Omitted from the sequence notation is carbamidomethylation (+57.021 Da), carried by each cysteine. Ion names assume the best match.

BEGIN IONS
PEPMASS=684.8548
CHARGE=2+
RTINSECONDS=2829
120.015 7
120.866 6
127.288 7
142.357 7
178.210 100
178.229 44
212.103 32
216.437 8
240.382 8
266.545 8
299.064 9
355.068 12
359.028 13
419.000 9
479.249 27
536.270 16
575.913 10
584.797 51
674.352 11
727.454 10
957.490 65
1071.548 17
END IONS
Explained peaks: 674.352 y4 | 957.490 y6 | 479.249 y6++ | 536.270 y7++ | 584.797 y8++
Peptide candidates: {"LSPNPWQEK[+114.0429]R": "fairly high, 90%"}
Modified residues: a diglycine remnant of ubiquitin on K9; Monoisotopic mass: 1367.6946 Da; Error: +0.3 ppm; Intensity explained: 36%; Bond coverage: 4 of 9; Protein match: E3 ubiquitin-protein ligase HERC2 (HERC2, O95714); Protein's organism: Homo sapiens; Residues the ladder does not order: L1-S2, P5-W6, Q7-R10

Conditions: Derived from Homo sapiens. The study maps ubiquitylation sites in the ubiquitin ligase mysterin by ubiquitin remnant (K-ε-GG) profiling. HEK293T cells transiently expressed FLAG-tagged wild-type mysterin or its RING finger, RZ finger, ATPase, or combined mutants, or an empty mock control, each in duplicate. Recorded for this sample: strain: HEK293T; material: cells; genotype: mysterin wild type overexpression; extract: K-ε-GG ubiquitin remnant peptide enrichment. The digestion used trypsin. Setup: Orbitrap Fusion Lumos, HCD.